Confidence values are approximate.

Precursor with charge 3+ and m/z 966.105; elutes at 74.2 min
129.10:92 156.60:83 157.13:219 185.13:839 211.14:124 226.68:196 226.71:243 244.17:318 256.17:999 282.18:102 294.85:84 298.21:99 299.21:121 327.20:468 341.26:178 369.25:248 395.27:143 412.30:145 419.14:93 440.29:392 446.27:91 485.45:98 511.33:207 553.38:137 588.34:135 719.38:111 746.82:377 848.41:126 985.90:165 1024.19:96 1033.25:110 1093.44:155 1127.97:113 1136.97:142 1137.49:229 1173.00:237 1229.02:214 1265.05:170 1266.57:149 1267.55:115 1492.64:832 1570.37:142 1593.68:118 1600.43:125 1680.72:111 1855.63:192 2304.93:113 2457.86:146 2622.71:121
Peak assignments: {"244.17": "y(2) +PK", "588.34": "y(5) +SEK", "719.38": "y(6) +M", "848.41": "y(7) +E", "1137.49": "y(9) +C[+57.0215]E", "1492.64": "y(12) +PEE", "746.82": "y(12)(2+)", "1593.68": "y(13) +T", "1680.72": "y(14) +S", "1093.44": "y(19)(2+)", "1136.97": "y(20)(2+) +S", "1229.02": "y(22)(2+) +LA", "185.13": "b(2) +LA", "256.17": "b(3) +A", "369.25": "b(4) +L", "440.29": "b(5) +A", "129.10": "y(1)-18", "1127.97": "y(20)-18(2+)", "157.13": "a(2)", "341.26": "a(4)", "412.30": "a(5)", "298.21": "int LAL", "327.20": "int AALA", "419.14": "int SSEN[+0.9840]"}
Putative IDs:
1) LAALALASSEN[+0.9840]SSSTPEEC[+57.0215]EEMSEKPK 90%
Mods: deamidation on N11 and carbamidomethylation on C19 | Explained intensity: 66% | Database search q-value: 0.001

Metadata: The origin of the sample is Homo sapiens. Sample conditions: strain: HEK293T; material: nuclear extract; extract: pull-down with biotinylated G4-containing core promoter DNA; treatment: vehicle (DMSO). Digestion was done with trypsin. Instrument = Orbitrap Exploris 480; fragmentation = HCD.